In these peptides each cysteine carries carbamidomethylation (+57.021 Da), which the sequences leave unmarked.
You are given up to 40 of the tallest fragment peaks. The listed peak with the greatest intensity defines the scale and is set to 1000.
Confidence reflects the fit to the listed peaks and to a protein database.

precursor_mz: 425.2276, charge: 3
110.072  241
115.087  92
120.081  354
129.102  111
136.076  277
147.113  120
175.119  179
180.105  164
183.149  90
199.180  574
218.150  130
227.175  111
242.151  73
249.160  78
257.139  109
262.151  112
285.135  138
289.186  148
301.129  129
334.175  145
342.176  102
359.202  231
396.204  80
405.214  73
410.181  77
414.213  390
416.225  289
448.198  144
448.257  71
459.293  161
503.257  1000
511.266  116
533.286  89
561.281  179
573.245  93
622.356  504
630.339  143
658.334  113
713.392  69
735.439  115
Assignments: 110.072 immonium H; 120.081 immonium F; 136.076 immonium Y; 175.119 y1; 180.105 y3^2; 249.160 a2; 257.139 internal HF-CO; 262.151 y2; 285.135 internal HF; 301.129 internal YH; 342.176 y3-NH3; 359.202 y3; 396.204 b3-H2O; 414.213 b3; 416.225 y4; 448.198 internal YHF; 503.257 y5; 533.286 a4; 561.281 b4; 630.339 a5; 658.334 b5; 713.392 y7
Call: LYHFPISGPSR
Match confidence: 0.99
Modifications: none
Molecular formula: C60H88N16O15
Precursor error: -0.4 ppm
Bond coverage: 8 of 10
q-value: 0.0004
Precursor neutral mass: 1272.661 Da

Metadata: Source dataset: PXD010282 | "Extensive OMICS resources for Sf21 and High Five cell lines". Species listed for the study: Spodoptera frugiperda and Trichoplusia ni. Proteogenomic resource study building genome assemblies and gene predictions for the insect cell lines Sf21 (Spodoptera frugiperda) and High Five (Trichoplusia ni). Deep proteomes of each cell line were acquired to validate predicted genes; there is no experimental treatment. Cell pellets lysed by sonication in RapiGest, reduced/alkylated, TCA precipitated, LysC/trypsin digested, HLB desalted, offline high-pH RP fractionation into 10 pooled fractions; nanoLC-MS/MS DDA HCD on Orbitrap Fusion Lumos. Conditions of this sample: strain: Sf21; material: cells; extract: tryptic peptides, high pH reversed-phase prefractionated; method: MaxQuant Andromeda peak list, HCD FTMS. Protease: trypsin. Note that fragments of known charge are reported as if singly charged.